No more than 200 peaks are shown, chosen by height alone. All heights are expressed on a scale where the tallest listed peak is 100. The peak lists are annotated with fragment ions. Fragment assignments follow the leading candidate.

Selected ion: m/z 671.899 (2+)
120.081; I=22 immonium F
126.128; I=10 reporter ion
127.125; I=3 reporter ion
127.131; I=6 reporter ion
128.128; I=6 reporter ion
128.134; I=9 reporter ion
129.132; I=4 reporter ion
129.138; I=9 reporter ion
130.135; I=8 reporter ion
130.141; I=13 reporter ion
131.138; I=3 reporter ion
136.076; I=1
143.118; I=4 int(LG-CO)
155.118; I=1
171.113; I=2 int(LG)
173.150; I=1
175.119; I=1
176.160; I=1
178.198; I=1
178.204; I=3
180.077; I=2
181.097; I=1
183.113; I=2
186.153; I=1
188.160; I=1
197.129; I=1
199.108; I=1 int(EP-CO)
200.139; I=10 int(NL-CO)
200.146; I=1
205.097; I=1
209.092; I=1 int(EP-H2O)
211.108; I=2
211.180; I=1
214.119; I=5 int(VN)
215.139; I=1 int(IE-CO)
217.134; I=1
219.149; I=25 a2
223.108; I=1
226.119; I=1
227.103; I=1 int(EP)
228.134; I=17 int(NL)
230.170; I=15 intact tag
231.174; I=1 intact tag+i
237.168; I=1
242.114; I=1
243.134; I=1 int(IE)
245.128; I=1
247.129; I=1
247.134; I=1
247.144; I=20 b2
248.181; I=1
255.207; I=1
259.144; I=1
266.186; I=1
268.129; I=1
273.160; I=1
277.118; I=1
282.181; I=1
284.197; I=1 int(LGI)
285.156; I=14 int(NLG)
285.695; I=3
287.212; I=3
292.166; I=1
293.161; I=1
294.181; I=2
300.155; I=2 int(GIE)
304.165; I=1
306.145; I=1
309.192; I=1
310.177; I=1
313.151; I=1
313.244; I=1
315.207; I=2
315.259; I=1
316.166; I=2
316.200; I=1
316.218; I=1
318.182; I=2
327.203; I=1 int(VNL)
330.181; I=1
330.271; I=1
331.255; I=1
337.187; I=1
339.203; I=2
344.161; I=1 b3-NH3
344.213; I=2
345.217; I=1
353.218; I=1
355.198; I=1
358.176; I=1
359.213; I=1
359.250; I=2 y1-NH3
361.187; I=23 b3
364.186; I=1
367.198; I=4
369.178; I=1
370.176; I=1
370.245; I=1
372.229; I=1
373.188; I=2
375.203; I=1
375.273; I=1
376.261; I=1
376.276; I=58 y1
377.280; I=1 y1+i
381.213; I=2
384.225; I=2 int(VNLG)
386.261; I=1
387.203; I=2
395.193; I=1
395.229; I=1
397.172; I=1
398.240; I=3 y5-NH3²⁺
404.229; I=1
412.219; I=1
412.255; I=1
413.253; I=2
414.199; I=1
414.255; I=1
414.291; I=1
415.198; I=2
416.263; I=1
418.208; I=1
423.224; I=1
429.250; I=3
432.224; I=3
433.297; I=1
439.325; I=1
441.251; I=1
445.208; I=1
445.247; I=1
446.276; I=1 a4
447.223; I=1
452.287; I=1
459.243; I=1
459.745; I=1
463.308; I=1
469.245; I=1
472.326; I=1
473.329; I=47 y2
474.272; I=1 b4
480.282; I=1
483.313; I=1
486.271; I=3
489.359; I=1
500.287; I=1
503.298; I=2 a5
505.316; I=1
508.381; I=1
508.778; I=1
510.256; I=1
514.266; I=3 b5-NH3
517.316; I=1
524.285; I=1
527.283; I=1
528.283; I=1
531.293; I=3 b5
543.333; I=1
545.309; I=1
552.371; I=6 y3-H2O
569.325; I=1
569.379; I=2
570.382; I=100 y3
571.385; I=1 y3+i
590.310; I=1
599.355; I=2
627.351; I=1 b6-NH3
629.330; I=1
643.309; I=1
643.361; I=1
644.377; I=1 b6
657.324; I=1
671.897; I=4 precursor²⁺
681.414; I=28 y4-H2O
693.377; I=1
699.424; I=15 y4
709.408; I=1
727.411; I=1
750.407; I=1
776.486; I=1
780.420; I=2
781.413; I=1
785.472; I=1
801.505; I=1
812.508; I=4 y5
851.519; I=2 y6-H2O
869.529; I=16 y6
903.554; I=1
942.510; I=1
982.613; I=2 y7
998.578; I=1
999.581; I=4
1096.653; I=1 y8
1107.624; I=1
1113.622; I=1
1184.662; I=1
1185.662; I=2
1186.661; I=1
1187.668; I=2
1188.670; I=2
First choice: FVNLGIEPPK[+229.1629] (confident)
Bond coverage: 8 of 9 | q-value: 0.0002 | Source protein: 26S proteasome regulatory subunit 7 (Psmc2, P46471) | Species: Mus musculus | Residues whose order the peaks leave open: F1-V2

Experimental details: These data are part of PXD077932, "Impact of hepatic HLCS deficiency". Sampled organism(s): Mus musculus. Recorded for this sample: run type: fraction series; material: liver; genotype: Hlcs floxed; time: 24 h fasted; tmt mix: eGFP-injected control and iCre-injected Hlcs liver knockout; fraction: 6. The proteins had been digested by trypsin. Instrument and fragmentation method: Orbitrap Fusion Lumos, HCD.